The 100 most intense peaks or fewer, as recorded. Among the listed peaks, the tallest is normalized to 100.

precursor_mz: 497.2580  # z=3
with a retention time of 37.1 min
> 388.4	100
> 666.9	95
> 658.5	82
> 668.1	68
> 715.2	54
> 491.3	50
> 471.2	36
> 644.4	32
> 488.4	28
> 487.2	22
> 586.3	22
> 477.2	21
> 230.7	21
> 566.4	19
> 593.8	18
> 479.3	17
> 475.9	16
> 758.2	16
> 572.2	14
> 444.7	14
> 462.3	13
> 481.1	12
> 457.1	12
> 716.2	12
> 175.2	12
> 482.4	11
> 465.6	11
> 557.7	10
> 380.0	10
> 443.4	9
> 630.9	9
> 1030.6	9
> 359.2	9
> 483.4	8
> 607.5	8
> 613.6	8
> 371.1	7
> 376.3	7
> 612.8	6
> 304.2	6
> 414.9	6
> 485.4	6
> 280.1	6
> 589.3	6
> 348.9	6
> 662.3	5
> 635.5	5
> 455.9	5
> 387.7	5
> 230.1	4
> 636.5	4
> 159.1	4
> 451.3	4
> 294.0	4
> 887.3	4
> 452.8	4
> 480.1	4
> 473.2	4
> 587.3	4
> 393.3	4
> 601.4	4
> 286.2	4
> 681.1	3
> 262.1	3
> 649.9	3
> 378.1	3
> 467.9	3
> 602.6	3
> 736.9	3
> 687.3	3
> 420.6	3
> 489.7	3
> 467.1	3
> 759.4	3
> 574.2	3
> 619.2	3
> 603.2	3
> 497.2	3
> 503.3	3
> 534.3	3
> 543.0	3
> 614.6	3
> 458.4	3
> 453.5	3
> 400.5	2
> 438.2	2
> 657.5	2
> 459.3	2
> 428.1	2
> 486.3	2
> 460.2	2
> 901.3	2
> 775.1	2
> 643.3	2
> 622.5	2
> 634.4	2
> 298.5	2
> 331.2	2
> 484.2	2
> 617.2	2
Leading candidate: (+229.16)-EQVEWERER
Certainty: near certain
Elemental formula: C61[13C]4H101N18[15N]O21 | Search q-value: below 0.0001 | Taxon: Mus musculus | Order taken from the database: none
Assignments:
159.1,immonium W
175.2,y1
230.7,y3++
304.2,y2
359.2,b1
388.4,y5++
487.2,b2
491.3,parent-H2O+++
566.4,y8++
572.2,y4-NH3
586.3,b3
587.3,b3 iso1
589.3,y4
593.8,b7++
658.5,b8++
715.2,b4
716.2,b4 iso1
901.3,b5
1030.6,b6

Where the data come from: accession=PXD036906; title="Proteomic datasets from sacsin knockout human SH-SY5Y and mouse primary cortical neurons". The sample under study is from Mus musculus. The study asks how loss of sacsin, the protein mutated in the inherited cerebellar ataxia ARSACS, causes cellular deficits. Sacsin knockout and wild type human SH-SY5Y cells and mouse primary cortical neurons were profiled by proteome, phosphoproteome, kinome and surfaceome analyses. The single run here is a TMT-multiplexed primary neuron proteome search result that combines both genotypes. Digested with trypsin. Fragmentation was carried out by CID. Expect fragment mass errors of up to 0.5 m/z.